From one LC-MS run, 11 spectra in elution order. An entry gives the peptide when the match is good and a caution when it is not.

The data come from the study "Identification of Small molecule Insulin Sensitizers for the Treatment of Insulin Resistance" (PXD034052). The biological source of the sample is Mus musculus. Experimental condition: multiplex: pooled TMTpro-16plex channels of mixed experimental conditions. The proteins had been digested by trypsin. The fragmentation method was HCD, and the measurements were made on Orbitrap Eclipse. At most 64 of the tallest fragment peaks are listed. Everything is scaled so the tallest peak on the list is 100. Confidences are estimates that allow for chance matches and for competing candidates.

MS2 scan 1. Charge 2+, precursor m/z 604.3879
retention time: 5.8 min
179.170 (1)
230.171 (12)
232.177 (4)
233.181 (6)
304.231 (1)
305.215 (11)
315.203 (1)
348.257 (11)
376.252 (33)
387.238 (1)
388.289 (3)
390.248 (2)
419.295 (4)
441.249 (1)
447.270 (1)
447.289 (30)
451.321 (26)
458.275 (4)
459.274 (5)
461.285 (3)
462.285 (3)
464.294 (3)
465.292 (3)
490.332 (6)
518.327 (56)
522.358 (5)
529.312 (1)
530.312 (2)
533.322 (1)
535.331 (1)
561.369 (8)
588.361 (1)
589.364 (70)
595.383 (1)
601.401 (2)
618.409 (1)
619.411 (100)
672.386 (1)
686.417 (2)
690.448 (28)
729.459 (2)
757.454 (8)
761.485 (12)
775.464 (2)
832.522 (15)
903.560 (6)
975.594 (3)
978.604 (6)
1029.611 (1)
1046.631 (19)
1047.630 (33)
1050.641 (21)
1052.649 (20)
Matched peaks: 451.32 y1 +K[+304.2071], 522.36 y2 +A, 619.41 y3 +P, 690.45 y4 +A, 761.49 y5 +A, 832.52 y6 +A, 376.25 b1 +[+304.2071]-A, 447.29 b2 +A, 518.33 b3 +A, 589.36 b4 +A, 686.42 b5 +P, 757.45 b6 +A, 601.40 y3-H2O, 348.26 a1, 419.30 a2, 490.33 a3, 561.37 a4, 729.46 a6, 595.38 precursor-H2O²⁺, 305.22 whole tag
Leading candidate: [+304.2071]-AAAAPAK[+304.2071] (confidence 99%)
Theoretical neutral mass: 1206.7582 Da | Order taken from the database: none

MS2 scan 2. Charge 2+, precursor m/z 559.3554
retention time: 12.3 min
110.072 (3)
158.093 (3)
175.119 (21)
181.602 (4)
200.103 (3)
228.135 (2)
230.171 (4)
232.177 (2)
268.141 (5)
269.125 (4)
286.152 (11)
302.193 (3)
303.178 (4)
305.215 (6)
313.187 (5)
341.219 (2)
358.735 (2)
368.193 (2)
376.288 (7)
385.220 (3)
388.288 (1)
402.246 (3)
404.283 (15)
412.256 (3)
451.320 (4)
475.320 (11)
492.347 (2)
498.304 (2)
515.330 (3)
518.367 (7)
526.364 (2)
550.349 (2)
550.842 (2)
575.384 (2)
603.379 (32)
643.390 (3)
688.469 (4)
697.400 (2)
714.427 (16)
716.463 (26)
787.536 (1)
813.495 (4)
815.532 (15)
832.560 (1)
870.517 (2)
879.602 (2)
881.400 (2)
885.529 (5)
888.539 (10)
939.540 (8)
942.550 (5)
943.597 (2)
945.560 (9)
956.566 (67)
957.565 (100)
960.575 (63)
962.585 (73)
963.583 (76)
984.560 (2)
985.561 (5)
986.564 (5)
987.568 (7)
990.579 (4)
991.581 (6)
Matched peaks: 175.12 y1 +R, 303.18 y2 +Q, 402.25 y3 +V, 515.33 y4 +L, 643.39 y5 +Q, 714.43 y6 +A, 404.28 b1 +[+304.2071]-V, 475.32 b2 +A, 603.38 b3 +Q, 716.46 b4 +L, 815.53 b5 +V, 943.60 b6 +Q, 158.09 y1-NH3, 286.15 y2-NH3, 385.22 y3-NH3, 498.30 y4-NH3, 697.40 y6-NH3, 376.29 a1, 575.38 a3, 688.47 a4, 787.54 a5, 550.35 precursor-H2O²⁺, 550.84 precursor-NH3²⁺, 313.19 int AQL, 341.22 int QLV, 412.26 int AQLV, 305.22 whole tag
Leading candidate: [+304.2071]-VAQLVQR (confidence 99%)
Theoretical neutral mass: 1116.6940 Da | Order taken from the database: none

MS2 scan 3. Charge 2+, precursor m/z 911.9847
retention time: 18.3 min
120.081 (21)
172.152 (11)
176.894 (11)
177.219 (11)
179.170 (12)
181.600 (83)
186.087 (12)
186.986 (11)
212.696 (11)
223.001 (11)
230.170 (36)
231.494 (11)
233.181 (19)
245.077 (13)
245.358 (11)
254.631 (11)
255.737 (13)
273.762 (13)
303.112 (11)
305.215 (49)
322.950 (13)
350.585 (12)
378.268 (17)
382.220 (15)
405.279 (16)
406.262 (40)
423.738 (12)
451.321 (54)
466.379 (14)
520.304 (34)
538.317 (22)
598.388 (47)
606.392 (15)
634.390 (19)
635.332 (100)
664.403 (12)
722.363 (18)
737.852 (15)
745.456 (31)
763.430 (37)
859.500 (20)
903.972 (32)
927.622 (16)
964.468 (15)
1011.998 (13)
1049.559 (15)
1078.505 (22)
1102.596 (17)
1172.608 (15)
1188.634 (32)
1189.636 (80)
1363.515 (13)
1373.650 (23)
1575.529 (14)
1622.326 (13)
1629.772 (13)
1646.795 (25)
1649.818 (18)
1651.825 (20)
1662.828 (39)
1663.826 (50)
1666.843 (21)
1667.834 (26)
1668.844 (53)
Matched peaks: 451.32 y1 +K[+304.2071], 598.39 y2 +F, 745.46 y3 +F, 859.50 y4 +N, 1188.63 y7 +SNQ, 406.26 b1 +[+304.2071]-T, 520.30 b2 +N, 635.33 b3 +N[+0.9840], 722.36 b4 +S, 964.47 b6 +NQ, 1078.51 b7 +N, 378.27 a1, 120.08 imm(F), 305.22 whole tag
Leading candidate: [+304.2071]-TNN[+0.9840]SNQNFFK[+304.2071] (confidence 98%)
Theoretical neutral mass: 1821.9507 Da | Order taken from the database: N5-Q6

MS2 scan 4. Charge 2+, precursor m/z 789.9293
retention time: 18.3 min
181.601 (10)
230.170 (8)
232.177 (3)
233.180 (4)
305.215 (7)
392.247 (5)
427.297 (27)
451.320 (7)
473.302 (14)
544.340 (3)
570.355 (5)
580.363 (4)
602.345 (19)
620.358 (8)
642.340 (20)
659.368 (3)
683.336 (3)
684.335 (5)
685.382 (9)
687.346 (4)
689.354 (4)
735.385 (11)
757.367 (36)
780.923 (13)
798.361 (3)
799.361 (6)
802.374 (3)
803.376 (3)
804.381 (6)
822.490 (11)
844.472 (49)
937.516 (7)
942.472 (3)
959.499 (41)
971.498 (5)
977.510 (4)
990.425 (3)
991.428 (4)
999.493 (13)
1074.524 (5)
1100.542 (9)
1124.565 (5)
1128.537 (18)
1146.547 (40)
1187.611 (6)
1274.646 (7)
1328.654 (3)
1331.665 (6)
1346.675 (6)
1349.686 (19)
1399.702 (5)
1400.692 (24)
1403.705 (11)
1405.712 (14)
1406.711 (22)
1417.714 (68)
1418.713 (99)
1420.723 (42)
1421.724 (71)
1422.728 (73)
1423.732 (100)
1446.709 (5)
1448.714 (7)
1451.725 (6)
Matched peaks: 451.32 y1 +K[+304.2071], 580.36 y2 +E, 844.47 y4 +LE[+21.9819], 959.50 y5 +D, 1074.52 y6 +D, 1187.61 y7 +I, 392.25 b1 +[+304.2071]-S, 620.36 b3 +ID, 735.39 b4 +D, 999.49 b6 +LE[+21.9819], 1128.54 b7 +E, 942.47 y5-NH3, 602.35 b3-H2O, 971.50 a6, 1100.54 a7, 780.92 precursor-H2O²⁺, 305.22 whole tag
Leading candidate: [+304.2071]-SIDDLEEK[+304.2071], carrying a sodium ion in place of a proton (+21.982 Da) at an undetermined site (confidence 90%)

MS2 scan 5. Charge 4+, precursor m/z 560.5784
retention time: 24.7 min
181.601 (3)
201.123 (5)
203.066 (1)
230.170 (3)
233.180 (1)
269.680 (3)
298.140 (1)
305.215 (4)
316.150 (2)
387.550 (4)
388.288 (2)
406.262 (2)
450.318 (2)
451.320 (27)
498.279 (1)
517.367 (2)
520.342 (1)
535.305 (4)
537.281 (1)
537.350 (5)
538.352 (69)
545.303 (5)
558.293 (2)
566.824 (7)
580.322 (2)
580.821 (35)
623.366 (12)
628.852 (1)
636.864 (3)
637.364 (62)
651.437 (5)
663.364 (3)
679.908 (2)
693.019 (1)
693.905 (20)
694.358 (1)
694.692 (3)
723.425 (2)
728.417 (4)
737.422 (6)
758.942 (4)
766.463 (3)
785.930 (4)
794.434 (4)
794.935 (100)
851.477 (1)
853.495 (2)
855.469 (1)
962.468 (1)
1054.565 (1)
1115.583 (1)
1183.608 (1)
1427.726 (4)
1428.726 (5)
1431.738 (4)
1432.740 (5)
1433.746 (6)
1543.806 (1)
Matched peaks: 451.32 y1 +K[+304.2071], 538.35 y2 +S, 269.68 y2²⁺, 651.44 y3 +I, 766.46 y4 +D, 853.50 y5 +S, 406.26 b1 +[+304.2071]-T, 535.31 b2 +E, 663.36 b3 +Q, 545.30 b7²⁺, 580.82 b8²⁺ +A, 637.36 b9²⁺ +L, 693.91 b10²⁺ +L, 737.42 b11²⁺ +S, 794.94 b12²⁺ +D, 851.48 b13²⁺ +I, 520.34 y2-H2O, 628.85 b9-NH3²⁺, 728.42 b11-H2O²⁺, 785.93 b12-H2O²⁺, 201.12 int LS, 203.07 int SD, 298.14 int LSD-H2O, 316.15 int LSD, 305.22 whole tag
Leading candidate: [+304.2071]-TEQAGR[+28.0313]NALLSDISK[+304.2071] (confidence 85%); or something else (confidence 15%)
Theoretical neutral mass: 2238.2829 Da | Order taken from the database: A4-N7

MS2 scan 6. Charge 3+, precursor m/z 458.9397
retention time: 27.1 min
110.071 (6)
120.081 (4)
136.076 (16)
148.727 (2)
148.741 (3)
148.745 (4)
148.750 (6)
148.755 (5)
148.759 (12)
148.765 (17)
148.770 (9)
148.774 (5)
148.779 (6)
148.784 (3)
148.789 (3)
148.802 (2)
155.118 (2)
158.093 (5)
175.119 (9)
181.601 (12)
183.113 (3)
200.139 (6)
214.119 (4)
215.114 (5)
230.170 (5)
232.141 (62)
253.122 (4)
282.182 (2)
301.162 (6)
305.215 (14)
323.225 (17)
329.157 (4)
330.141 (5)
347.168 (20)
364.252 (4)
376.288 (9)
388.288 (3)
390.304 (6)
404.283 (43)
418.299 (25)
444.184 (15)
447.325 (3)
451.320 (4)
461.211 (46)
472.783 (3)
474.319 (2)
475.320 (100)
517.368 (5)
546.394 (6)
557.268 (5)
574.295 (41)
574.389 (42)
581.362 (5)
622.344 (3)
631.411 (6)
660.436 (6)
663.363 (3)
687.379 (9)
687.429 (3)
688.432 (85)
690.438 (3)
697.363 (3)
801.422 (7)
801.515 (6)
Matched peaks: 175.12 y1 +R, 232.14 y2 +G, 347.17 y3 +N[+0.9840], 461.21 y4 +N, 574.30 y5 +L, 687.38 y6 +I, 801.42 y7 +N, 404.28 b1 +[+304.2071]-V, 475.32 b2 +A, 574.39 b3 +V, 688.43 b4 +N, 801.52 b5 +I, 158.09 y1-NH3, 215.11 y2-NH3, 329.16 y3-H2O, 330.14 y3-NH3, 444.18 y4-NH3, 557.27 y5-NH3, 376.29 a1, 447.33 a2, 546.39 a3, 660.44 a4, 214.12 int VN, 305.22 whole tag
Leading candidate: [+304.2071]-VAVNILNN[+0.9840]GR (confidence 99%)
Theoretical neutral mass: 1373.7952 Da | Order taken from the database: none

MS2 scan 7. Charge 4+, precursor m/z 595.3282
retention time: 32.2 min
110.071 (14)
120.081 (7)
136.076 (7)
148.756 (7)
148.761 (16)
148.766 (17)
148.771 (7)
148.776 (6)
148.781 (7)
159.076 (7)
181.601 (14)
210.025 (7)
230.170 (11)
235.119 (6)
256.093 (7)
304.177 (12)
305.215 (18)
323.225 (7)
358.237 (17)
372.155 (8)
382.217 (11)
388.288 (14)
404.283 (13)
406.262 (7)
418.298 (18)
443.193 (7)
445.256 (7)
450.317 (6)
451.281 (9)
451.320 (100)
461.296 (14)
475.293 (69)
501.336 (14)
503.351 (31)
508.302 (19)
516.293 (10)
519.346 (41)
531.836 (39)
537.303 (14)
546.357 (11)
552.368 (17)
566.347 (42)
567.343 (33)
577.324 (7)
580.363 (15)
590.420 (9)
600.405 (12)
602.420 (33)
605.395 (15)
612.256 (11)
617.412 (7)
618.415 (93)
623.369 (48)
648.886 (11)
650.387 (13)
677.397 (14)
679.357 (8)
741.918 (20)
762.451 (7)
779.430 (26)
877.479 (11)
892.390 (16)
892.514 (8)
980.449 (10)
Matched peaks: 451.32 y1 +K[+304.2071], 566.35 y2 +D, 623.37 y3 +G, 418.30 b1 +[+304.2071]-I, 519.35 b2 +T, 618.42 b3 +V, 475.29 b6²⁺ +PPH, 531.84 b7²⁺ +L, 648.89 b9²⁺ +AY, 677.40 b10²⁺ +G, 741.92 b11²⁺ +E, 382.22 y5-H2O²⁺, 501.34 b2-H2O, 600.41 b3-H2O, 590.42 a3, 159.08 int GT, 235.12 int PH, 445.26 int PPHL, 516.29 int PPHLA, 679.36 int PPHLAY, 110.07 imm(H), 136.08 imm(Y), 305.22 whole tag
Leading candidate: [+304.2071]-ITVPPHLAYGEN[+0.9840]GTGDK[+304.2071] (confidence 95%)
Theoretical neutral mass: 2377.2775 Da | Order taken from the database: P4-H6, A8-Y9, N12-T14

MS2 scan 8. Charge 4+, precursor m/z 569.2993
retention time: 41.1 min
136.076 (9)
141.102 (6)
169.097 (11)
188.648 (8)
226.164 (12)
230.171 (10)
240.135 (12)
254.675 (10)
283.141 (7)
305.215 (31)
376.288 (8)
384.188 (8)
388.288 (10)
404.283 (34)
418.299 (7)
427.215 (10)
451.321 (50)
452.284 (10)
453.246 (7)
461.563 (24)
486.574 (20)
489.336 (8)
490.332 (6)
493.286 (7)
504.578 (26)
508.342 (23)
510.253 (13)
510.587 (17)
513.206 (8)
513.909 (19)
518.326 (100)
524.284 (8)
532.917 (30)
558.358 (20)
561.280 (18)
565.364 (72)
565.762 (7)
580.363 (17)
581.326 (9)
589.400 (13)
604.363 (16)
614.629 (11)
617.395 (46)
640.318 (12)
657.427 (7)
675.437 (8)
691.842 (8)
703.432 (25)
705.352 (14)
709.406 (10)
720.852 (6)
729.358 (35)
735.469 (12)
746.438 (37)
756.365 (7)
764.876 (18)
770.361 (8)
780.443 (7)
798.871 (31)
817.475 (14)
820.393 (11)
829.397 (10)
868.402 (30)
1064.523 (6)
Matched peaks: 451.32 y1 +K[+304.2071], 226.16 y1²⁺, 508.34 y2 +G, 254.68 y2²⁺, 565.36 y3 +G, 735.47 y5 +GL, 729.36 y11²⁺, 764.88 y12²⁺ +A, 829.40 y13²⁺ +E, 404.28 b1 +[+304.2071]-V, 518.33 b2 +N, 617.40 b3 +V, 746.44 b4 +E, 817.48 b5 +A, 565.76 y8-NH3²⁺, 756.37 y12-NH3²⁺, 820.39 y13-H2O²⁺, 376.29 a1, 490.33 a2, 589.40 a3, 141.10 int AP-CO, 169.10 int AP, 283.14 int APN, 305.22 whole tag
Leading candidate: [+304.2071]-VNVEAPNVNMEGLGGK[+304.2071] with a calcium ion in place of two protons (+37.947 Da) (unlocalised) (confidence 90%)

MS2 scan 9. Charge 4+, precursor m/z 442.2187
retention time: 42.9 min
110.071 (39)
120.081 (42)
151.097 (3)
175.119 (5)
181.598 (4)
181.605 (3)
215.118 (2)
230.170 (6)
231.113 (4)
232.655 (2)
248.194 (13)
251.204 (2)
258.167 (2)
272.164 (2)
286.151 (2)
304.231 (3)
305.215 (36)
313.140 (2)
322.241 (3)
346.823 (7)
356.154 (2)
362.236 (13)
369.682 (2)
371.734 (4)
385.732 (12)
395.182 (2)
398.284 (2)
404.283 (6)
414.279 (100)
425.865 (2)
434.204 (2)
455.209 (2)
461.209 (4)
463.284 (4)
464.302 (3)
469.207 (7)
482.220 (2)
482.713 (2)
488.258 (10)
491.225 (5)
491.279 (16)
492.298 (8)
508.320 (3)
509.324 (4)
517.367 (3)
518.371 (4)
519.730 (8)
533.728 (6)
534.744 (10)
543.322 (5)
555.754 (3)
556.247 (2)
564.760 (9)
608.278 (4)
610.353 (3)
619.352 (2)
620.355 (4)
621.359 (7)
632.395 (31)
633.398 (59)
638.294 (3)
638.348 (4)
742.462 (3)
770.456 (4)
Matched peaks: no ion series assigned
Leading candidate: unassigned

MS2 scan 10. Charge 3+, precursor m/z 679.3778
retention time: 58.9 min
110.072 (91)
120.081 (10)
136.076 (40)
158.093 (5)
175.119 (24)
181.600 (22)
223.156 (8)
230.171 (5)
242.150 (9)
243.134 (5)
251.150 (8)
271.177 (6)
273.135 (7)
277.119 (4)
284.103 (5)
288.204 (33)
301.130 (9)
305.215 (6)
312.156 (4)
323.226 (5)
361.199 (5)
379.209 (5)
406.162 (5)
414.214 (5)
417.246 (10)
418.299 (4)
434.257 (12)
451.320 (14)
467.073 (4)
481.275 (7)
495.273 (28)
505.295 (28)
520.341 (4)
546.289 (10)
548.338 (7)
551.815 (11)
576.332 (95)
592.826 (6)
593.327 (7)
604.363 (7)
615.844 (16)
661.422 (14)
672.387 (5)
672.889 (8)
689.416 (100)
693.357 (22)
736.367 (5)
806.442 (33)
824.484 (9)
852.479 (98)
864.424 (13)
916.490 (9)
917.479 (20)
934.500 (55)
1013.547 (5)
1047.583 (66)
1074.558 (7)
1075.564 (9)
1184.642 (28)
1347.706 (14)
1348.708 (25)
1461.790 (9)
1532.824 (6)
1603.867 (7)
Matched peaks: 175.12 y1 +R, 288.20 y2 +L, 417.25 y3 +E, 546.29 y4 +E, 693.36 y5 +F, 806.44 y6 +L, 934.50 y7 +Q, 1047.58 y8 +L, 1184.64 y9 +H, 592.83 y9²⁺, 1347.71 y10 +Y, 434.26 b1 +[+304.2071]-E, 505.30 b2 +A, 576.33 b3 +A, 689.42 b4 +I, 852.48 b5 +Y, 495.27 b6²⁺ +H, 551.82 b7²⁺ +L, 615.84 b8²⁺ +Q, 672.39 b9²⁺ +L, 158.09 y1-NH3, 271.18 y2-NH3, 916.49 y7-H2O, 917.48 y7-NH3, 548.34 a3, 661.42 a4, 824.48 a5, 223.16 int HL-CO, 242.15 int LQ, 243.13 int EL, 251.15 int HL, 273.14 int YH-CO, 277.12 int FE, 301.13 int YH, 379.21 int HLQ, 406.16 int FEE, 414.21 int IYH, 110.07 imm(H), 120.08 imm(F), 136.08 imm(Y), 305.22 whole tag, 593.33 y9²⁺+i, 672.89 b9²⁺+i
Leading candidate: [+304.2071]-EAAIYHLQLFEELR (confidence 99%)
Theoretical neutral mass: 2035.1063 Da | Order taken from the database: none

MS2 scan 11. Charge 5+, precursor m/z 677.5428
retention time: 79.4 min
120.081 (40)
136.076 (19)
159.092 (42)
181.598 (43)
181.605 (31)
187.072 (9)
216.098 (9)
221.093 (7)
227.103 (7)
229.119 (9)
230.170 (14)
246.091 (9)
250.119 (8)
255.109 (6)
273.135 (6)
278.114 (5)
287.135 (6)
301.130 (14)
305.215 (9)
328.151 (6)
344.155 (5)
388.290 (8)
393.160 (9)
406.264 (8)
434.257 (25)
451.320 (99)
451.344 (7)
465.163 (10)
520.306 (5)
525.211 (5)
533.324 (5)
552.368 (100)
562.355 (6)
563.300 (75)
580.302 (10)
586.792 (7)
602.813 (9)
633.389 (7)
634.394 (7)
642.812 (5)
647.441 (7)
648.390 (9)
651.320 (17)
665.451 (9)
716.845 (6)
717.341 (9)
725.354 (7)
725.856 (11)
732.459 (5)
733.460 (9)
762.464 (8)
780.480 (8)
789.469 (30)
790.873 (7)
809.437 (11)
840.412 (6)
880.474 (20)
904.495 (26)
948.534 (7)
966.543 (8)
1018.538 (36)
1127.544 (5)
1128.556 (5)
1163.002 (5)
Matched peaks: 451.32 y1 +K[+304.2071], 552.37 y2 +T, 665.45 y3 +L, 780.48 y4 +D, 966.54 y6 +GE, 434.26 b1 +[+304.2071]-E, 563.30 b2 +E, 789.47 b4 +IL, 904.50 b5 +D, 1018.54 b6 +N, 647.44 y3-H2O, 762.46 y4-H2O, 948.53 y6-H2O, 406.26 a1, 648.39 a3, 187.07 int GE, 216.10 int SQ, 221.09 int YG, 229.12 int LD, 246.09 int NM, 250.12 int NY-CO, 273.14 int NW-CO, 278.11 int NY, 287.14 int SQA, 301.13 int NW, 344.16 int GSQA, 393.16 int NMF, 465.16 int YGED, 120.08 imm(F), 136.08 imm(Y), 159.09 imm(W), 305.22 whole tag
Leading candidate: [+304.2071]-EEILDNWNMFVGSQATNYGEDLTK[+304.2071] selected as M+1 (confidence 90%)
Theoretical neutral mass: 3381.6684 Da | Order taken from the database: W7-Y18, G19-E20